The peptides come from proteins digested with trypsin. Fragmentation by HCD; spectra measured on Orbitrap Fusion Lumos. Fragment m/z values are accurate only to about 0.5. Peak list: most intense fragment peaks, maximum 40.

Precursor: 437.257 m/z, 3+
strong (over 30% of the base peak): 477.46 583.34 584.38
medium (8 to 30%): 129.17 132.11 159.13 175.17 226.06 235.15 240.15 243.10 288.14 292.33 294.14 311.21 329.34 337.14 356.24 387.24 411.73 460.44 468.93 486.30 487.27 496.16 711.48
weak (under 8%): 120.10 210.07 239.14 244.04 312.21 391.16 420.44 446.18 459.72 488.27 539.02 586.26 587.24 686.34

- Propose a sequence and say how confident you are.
  1) RSEPQQPVLKK | high

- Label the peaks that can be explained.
  226.06: b2-H2O, 129.17: a1 or y1-H2O, 356.24: b3-NH3 or y9(3+)

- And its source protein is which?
  WD repeat domain 97 (Wdr97, A0A140LHH9), residues 825 to 835.

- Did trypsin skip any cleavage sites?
  Yes, 2; the enzyme did not cut after R1 and K10.